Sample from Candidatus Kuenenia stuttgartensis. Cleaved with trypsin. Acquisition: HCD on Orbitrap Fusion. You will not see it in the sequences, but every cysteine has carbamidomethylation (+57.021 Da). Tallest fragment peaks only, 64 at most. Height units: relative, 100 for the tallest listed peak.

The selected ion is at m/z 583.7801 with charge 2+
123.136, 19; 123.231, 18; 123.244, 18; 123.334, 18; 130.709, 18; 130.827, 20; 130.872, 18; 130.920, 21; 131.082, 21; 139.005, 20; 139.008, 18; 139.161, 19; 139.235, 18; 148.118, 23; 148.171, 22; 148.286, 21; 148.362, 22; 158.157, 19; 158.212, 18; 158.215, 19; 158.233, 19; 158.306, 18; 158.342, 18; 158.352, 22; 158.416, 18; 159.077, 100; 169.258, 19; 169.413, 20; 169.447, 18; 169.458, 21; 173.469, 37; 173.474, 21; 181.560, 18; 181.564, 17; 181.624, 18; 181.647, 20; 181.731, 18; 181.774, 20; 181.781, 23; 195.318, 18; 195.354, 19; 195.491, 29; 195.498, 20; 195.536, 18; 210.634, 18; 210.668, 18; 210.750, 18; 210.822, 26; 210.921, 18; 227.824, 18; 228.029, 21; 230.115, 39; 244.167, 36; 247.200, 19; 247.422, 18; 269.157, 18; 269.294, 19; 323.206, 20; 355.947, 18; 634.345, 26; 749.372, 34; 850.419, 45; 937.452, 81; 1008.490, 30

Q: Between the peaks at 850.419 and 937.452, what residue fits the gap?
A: The gap is 87.033, which matches serine (S), residue mass 87.032.

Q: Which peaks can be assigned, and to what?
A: 244.167 (y2), 634.345 (y6), 749.372 (y7), 850.419 (y8), 937.452 (y9), 1008.490 (y10), 159.077 (b2), 230.115 (b3), 131.082 (a2)

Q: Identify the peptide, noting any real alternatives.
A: TGASTDSTTTPK
Assignment confidence: near certain
Other contenders: none

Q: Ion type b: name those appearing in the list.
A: b2 and b3.

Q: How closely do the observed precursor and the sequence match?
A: Compared with the calculated m/z (583.7804), the error amounts to -0.5 ppm.

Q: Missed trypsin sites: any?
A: Count: 0.